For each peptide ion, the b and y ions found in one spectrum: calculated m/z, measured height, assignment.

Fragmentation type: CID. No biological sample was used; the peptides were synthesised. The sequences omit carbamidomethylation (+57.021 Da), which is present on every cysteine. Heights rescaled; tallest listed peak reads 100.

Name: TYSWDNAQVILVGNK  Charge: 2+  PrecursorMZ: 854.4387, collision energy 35
261.156 2 y2
265.118 8 b2
318.177 79 y3
352.150 7 b3
417.246 53 y4
471.293 1 y9^2
528.314 4 y10^2
530.330 92 y5
538.230 5 b4
643.414 70 y6
653.257 22 b5
678.867 22 y12^2
722.383 100 y13^2
742.482 40 y7
767.299 10 b6
838.337 23 b7
870.541 44 y8
941.578 30 y9
966.395 10 b8
1055.621 48 y10
1065.464 21 b9
1170.648 67 y11
1178.548 39 b10
1291.632 21 b11
1356.727 24 y12
1390.700 69 b12
1443.759 35 y13
1447.722 5 b13
1561.765 6 b14

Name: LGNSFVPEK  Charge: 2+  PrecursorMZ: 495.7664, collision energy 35
147.113 1 y1
171.113 4 b2
276.155 2 y2
285.156 6 b3
310.176 1 y5^2
372.188 11 b4
373.208 100 y3
410.714 14 y7^2
439.224 1 y8^2
472.277 22 y4
519.256 7 b5
618.325 37 b6
619.345 37 y5
706.377 19 y6
715.377 1 b7
820.420 21 y7
844.420 5 b8
877.441 13 y8

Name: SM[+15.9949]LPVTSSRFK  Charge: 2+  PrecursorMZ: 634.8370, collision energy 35
235.075 21 b2
294.181 2 y2
348.159 19 b3
363.201 1 y6^2
445.212 1 b4
450.282 2 y3
461.261 34 y8^2
488.250 3 b9^2
517.803 32 y9^2
537.314 6 y4
544.280 4 b5
561.784 2 b10^2
591.321 4 y10^2
624.346 10 y5
645.328 1 b6
725.394 18 y6
732.360 1 b7
819.392 1 b8
824.462 5 y7
921.515 100 y8
975.493 3 b9
1034.599 10 y9
1122.561 3 b10

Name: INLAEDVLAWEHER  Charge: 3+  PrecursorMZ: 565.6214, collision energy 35
175.119 1 y1
221.114 1 y3^2
228.134 19 b2
285.635 1 y4^2
304.162 1 y2
341.218 8 b3
378.675 1 y5^2
412.255 2 b4
414.193 2 y6^2
441.220 2 y3
470.735 3 y7^2
520.270 3 y8^2
541.298 1 b5
570.263 1 y4
577.783 10 y9^2
642.304 44 y10^2
656.325 1 b6
677.823 56 y11^2
696.351 1 b12^2
734.365 100 y12^2
755.393 1 b7
756.342 3 y5
760.873 1 b13^2
791.386 53 y13^2
827.379 2 y6
868.477 1 b8
939.515 1 b9
940.464 1 y7
1039.532 1 y8
1125.594 1 b10
1154.559 1 y9
1254.636 1 b11
1283.601 1 y10

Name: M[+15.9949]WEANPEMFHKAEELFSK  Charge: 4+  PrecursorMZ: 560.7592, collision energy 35
191.110 1 y3^2
234.145 1 y2
312.174 2 y5^2
334.122 8 b2
363.529 1 y9^3
376.695 1 y6^2
381.213 2 y3
412.213 3 y7^2
412.552 3 y10^3
456.232 8 y11^3
463.165 6 b3
473.206 1 b11^3
476.261 5 y8^2
494.297 6 y4
499.247 3 y12^3
531.597 86 y13^3
534.202 14 b4
539.899 11 b13^3
544.790 100 y9^2
569.612 3 y14^3
593.291 11 y15^3
618.325 15 y10^2
623.340 4 y5
636.305 20 y16^3
645.258 14 b10^2
648.245 22 b5
683.845 71 y11^2
698.331 12 y17^3
698.641 12 b17^3
709.305 3 b11^2
744.824 1 b12^2
745.297 2 b6
748.366 9 y12^2
752.383 3 y6
796.893 28 y13^2
809.345 1 b13^2
823.420 4 y7
853.914 3 y14^2
873.866 1 b14^2
874.340 4 b7
889.433 1 y15^2
930.408 1 b15^2
951.515 2 y8
953.954 1 y16^2
1003.942 1 b16^2
1005.380 1 b8
1088.573 1 y9
1152.449 1 b9
1235.642 1 y10
1289.508 1 b10